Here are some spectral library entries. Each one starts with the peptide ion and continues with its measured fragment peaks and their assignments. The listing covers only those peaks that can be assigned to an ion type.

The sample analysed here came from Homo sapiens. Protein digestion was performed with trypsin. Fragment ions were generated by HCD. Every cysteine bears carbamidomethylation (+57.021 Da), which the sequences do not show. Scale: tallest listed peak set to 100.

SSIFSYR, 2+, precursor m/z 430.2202
```
120.081;6 "immonium F"
136.076;3 "immonium Y"
147.077;12 "a(2)"
157.061;2 "b(2)-H2O"
158.093;2 "y(1)-NH3"
173.129;7 "int SI-CO"
175.072;10 "b(2)"
175.119;8 "y(1)"
183.113;1 "int SI-H2O"
201.124;1 "int SI"
223.108;2 "int SY-CO"
233.165;6 "int IF-CO"
251.103;1 "int SY"
261.160;2 "int IF"
270.145;11 "b(3)-H2O"
286.645;1 "y(4)++"
288.156;2 "b(3)"
321.156;5 "y(2)-NH3"
338.182;4 "y(2)"
343.187;1 "y(5)++"
408.189;3 "y(3)-NH3"
425.215;32 "y(3)"
554.274;4 "y(4)-H2O"
555.259;5 "y(4)-NH3"
572.284;100 "y(4)"
685.367;32 "y(5)"
754.390;1 "y(6)-H2O"
772.397;4 "y(6)"
```
Posterior probability: 99%